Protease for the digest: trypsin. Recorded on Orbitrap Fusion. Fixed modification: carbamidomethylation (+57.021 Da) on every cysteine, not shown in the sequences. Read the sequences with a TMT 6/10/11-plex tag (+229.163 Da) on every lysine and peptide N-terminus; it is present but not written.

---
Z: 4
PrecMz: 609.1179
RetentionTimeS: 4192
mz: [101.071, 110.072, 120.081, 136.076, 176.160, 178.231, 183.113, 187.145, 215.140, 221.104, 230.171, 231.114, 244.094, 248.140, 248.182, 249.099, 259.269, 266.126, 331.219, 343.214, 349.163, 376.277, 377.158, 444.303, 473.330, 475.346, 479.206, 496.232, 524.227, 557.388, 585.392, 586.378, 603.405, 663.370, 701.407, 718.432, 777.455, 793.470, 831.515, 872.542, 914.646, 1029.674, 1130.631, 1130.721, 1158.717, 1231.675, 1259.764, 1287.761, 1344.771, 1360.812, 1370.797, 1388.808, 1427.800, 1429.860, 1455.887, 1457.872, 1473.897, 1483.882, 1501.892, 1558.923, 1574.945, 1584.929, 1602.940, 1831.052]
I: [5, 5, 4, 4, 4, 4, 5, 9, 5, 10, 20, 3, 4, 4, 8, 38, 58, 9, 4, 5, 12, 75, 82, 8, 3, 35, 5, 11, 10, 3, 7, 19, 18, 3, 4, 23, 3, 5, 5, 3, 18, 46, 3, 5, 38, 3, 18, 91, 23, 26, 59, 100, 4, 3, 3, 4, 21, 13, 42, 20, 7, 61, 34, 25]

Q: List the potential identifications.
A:
* TLIKDEETLTLDQVK	0.99

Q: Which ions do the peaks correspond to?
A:
  1388.808 b8
  1287.761 b7
  376.277 y1
  1584.929 b10-18
  1370.797 b8-18
  1029.674 b5
  1501.892 b9
  1158.717 b6
  475.346 y2
  1602.940 b10
  1360.812 a8
  1831.052 b12
  718.432 y4
  1473.897 a9
  230.171 whole tag
  586.378 y3-17
  914.646 b4
  603.405 y3
  1259.764 a7
  1483.882 b9-18
  187.145 TL-28 internal
  444.303 b2
  585.392 y3-18
  1574.945 a10
  101.071 imm Q
  215.140 TL internal
  831.515 y5
  1130.721 a6
  701.407 y4-17
  244.094 DQ internal
  331.219 b1
  557.388 b3

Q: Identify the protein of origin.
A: Spore germination protein A1 (gerAA, P07868), residues 60 to 74.